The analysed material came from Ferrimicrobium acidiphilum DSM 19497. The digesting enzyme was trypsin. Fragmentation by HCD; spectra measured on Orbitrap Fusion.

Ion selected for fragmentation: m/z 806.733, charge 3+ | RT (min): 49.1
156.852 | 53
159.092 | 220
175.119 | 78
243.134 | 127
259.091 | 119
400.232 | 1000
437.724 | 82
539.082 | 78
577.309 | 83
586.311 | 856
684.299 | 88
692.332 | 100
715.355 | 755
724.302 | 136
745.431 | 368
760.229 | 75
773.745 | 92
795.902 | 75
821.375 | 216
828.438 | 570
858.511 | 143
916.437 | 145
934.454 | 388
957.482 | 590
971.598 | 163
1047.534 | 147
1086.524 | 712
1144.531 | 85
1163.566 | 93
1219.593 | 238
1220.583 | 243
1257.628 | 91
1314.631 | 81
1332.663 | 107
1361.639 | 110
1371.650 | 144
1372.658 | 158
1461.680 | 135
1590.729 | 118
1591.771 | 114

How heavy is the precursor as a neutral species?
2417.177 Da, where the mass equals 3 times (m/z − 1.00728).

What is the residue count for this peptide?
Its length is 20 residues.

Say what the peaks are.
175.119 y1 +R; 400.232 y3 +PQ; 586.311 y4 +W; 715.355 y5 +E; 828.438 y6 +L; 957.482 y7 +E; 1086.524 y8 +E; 1371.650 y11 +DGL; 577.309 b5; 692.332 b6 +D; 821.375 b7 +E; 934.454 b8 +L; 1047.534 b9 +L; 1219.593 b11 +DG; 1332.663 b12 +L; 1590.729 b14 +EE; 916.437 b8-H2O; 1144.531 b10-H2O; 243.134 internal EL; 259.091 internal EE; 159.092 imm W; 1372.658 y11 iso1

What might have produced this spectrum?
ITQYADELLDGLEELEWPQR (0.99)

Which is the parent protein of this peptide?
Leucine--tRNA ligase (leuS, A0A0D8FV22), residues 205 to 224.

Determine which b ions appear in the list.
b5, b6, b7, b8, b9, b11, b12 and b14.